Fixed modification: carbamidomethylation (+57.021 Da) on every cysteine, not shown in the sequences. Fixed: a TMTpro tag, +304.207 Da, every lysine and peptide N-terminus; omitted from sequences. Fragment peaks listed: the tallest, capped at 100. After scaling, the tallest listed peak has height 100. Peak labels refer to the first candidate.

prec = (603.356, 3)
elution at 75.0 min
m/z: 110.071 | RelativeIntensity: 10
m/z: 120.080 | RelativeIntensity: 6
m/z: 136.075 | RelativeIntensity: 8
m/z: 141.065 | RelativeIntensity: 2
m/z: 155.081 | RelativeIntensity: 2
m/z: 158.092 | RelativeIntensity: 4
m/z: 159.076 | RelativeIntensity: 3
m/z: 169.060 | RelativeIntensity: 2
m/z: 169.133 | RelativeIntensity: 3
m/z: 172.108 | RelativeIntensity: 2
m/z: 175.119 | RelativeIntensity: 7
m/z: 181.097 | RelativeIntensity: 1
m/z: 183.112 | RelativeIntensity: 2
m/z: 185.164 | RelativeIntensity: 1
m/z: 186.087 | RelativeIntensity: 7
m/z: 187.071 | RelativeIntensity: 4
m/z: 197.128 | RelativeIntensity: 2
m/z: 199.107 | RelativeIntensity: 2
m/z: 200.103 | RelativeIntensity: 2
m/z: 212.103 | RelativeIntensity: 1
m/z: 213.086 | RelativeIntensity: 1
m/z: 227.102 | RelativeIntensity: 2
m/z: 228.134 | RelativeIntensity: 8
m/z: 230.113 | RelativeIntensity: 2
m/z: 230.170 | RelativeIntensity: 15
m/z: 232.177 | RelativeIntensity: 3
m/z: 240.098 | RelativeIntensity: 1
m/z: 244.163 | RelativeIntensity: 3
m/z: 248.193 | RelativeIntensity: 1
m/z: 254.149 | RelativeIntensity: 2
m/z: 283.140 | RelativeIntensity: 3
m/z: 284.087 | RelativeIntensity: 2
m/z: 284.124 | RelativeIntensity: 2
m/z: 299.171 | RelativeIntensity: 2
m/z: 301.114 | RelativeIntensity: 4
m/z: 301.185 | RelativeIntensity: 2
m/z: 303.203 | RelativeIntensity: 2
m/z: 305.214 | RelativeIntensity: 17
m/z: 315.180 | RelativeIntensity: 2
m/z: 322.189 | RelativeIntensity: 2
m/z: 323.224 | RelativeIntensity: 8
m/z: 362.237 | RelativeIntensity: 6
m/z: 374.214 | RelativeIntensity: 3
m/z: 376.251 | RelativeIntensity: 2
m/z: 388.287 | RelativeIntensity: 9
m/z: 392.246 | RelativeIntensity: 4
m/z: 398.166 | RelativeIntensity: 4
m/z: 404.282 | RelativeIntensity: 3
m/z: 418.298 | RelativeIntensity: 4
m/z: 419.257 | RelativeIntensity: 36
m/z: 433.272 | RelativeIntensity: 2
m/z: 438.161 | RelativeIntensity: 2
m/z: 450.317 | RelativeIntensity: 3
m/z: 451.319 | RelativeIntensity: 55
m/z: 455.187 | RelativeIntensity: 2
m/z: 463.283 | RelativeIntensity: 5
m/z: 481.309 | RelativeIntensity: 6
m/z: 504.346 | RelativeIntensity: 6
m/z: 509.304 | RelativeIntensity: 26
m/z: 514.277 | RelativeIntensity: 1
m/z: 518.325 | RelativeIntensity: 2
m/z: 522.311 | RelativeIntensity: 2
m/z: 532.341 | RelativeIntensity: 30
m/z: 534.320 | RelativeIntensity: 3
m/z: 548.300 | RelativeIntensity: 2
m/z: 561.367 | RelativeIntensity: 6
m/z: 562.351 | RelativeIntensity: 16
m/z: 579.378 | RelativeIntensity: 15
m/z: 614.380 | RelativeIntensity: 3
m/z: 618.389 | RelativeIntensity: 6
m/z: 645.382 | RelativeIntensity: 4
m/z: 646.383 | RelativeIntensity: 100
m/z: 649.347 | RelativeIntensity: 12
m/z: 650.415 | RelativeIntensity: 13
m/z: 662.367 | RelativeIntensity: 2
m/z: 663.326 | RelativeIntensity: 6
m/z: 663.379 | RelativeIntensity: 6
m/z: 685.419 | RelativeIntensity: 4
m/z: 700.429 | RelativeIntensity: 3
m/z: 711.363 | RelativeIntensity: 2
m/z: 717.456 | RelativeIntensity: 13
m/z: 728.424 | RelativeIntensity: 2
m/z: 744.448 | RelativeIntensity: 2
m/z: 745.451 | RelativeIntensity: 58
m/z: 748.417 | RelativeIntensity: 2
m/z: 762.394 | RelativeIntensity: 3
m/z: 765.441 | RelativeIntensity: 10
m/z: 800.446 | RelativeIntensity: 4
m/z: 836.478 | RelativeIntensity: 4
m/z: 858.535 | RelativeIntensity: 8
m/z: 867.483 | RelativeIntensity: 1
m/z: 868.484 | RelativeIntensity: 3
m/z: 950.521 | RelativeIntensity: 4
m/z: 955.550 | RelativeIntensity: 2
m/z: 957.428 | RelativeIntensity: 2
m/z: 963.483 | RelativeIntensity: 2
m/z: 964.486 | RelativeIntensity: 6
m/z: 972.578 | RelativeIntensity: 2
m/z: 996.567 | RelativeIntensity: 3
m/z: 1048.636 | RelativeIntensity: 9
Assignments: 646.383 [b3]; 745.451 [b4]; 451.319 [y1]; 419.257 [b1]; 532.341 [b2]; 305.214 [cleaved tag]; 562.351 [y2-NH3]; 579.378 [y2]; 717.456 [a4]; 650.415 [y3]; 765.441 [y4]; 858.535 [b5]; 228.134 [internal IN]; 186.087 [internal NA]; 618.389 [a3]; 504.346 [a2]; 561.367 [y2-H2O]; 301.114 [internal NAD]; 158.092 [internal NA-CO]; 950.521 [y6]; 836.478 [y5]; 187.071 [internal AD]; 159.076 [internal AD-CO]; 728.424 [b4-NH3]; 972.578 [b6]; 955.550 [b6-NH3]; 299.171 [internal LNA]; 748.417 [y4-NH3]; 172.108 [internal AQ-CO]; 200.103 [internal AQ]
Top candidate: NINVLNADAQK
Probability: 99%
Other contenders: none
Monoisotopic mass: 1807.0449 Da | Cleavages seen: 10 of 10 | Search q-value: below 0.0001 | Protein: Golgi membrane protein 1 (Golm1, Q91XA2) | Residues: 355-365 | Precursor neutral mass: 1807.046 Da | Stretches of unproven order: none

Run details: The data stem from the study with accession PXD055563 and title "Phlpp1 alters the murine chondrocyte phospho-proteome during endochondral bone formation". The origin of the sample is Mus musculus. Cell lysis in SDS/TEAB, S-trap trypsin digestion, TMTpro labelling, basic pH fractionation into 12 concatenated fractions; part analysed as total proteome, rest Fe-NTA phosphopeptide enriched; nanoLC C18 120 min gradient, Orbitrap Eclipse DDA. The sample: material: chondrocytes; extract: total protein (unenriched); fraction: 09. The peptides result from digestion with trypsin.